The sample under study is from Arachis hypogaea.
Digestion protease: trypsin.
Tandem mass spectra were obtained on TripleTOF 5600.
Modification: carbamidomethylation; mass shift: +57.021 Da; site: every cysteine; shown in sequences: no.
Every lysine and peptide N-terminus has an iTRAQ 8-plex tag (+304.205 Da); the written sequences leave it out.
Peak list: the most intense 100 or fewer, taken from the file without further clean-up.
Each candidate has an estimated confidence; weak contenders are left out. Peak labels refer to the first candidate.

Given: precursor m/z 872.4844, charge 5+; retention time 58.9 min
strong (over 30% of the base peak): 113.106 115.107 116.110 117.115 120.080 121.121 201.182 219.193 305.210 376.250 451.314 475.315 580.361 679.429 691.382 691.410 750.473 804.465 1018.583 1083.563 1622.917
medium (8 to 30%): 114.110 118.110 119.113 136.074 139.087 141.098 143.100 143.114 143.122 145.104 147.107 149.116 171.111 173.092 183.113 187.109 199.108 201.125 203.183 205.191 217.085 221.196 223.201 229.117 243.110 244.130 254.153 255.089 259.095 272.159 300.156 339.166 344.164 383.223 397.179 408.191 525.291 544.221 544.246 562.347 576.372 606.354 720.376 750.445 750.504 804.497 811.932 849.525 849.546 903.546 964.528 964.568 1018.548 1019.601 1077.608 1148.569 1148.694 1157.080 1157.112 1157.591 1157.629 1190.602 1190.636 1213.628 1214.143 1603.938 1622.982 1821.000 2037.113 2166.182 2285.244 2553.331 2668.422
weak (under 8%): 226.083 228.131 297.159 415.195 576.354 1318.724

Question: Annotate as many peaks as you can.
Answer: [(691.382, "b4"), (580.361, "y2"), (451.314, "y1"), (376.250, "b1"), (1622.917, "b10"), (679.429, "y3"), (121.121, "tag reporter"), (305.210, "tag ion"), (475.315, "b2"), (750.473, "y4"), (804.465, "b5"), (117.115, "tag reporter"), (115.107, "tag reporter"), (1083.563, "b15++"), (116.110, "tag reporter"), (113.106, "tag reporter"), (1018.583, "b7"), (114.110, "tag reporter"), (1157.112, "b16++"), (118.110, "tag reporter"), (119.113, "tag reporter"), (2166.182, "b15"), (1190.636, "b9"), (562.347, "y2-H2O"), (300.156, "internal-ALD"), (2037.113, "b14"), (903.546, "b6"), (201.125, "internal-VT"), (254.153, "internal-LSA-H2O"), (183.113, "internal-VT-H2O"), (173.092, "internal-TA"), (229.117, "internal-DI"), (964.568, "y6"), (244.130, "internal-TAA"), (259.095, "internal-EE"), (849.525, "y5"), (1821.000, "b12"), (243.110, "internal-QN"), (272.159, "internal-LSA"), (1213.628, "b17++"), (199.108, "internal-PT"), (2668.422, "b19"), (1148.694, "y8"), (576.372, "b3")]

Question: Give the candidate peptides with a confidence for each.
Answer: AVTDIVDGDKPTSEEFLQNLSAVTAALDVAVEK - near certain